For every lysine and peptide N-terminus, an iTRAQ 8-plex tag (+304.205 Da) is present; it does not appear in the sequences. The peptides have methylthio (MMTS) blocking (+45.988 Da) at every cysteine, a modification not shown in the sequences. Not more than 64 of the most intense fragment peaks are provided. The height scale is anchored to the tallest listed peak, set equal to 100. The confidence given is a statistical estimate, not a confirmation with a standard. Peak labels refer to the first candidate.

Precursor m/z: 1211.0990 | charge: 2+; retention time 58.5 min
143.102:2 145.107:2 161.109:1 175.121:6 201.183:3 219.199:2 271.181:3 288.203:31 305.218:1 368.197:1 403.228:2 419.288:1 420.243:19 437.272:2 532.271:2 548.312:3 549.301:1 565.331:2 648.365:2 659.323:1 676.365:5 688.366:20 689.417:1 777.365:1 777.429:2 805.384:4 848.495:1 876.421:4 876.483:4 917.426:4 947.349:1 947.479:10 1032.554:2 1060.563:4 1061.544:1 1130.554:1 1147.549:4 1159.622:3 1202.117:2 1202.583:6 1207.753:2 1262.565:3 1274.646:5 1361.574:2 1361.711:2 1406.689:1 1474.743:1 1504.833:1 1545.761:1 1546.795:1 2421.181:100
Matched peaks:
m/z 175.121: y1 +R
m/z 288.203: y2 +L
m/z 403.228: y3 +D
m/z 532.271: y4 +E
m/z 688.366: y6 +GV
m/z 917.426: y8 +ND
m/z 1147.549: y10 +MV
m/z 1262.565: y11 +D
m/z 1474.743: y13 +LV
m/z 1545.761: y14 +A
m/z 420.243: b1 +D
m/z 676.365: b3 +QQ
m/z 805.384: b4 +E
m/z 876.421: b5 +A
m/z 947.479: b6 +A
m/z 1060.563: b7 +L
m/z 1159.622: b8 +V
m/z 1274.646: b9 +D
m/z 271.181: y2-NH3
m/z 659.323: b3-NH3
m/z 648.365: a3
m/z 1202.583: prec-NH3++
m/z 2421.181: prec
Ranked matches:
1. DQQEAALVDMVNDGVEDLR (high, 99%)
Elemental formula: C93[13C]7H165N28[15N]O38S; Calculated mass: 2420.1796 Da; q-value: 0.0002; Measured neutral mass: 2420.183 Da; Order taken from the database: M10-V11, N12-D13, G14-V15

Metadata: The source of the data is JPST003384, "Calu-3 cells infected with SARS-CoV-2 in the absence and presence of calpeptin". Species of origin: Homo sapiens. Sample conditions: strain: Calu-3; material: cells. Protease used: trypsin. Instrument of acquisition: TripleTOF 5600.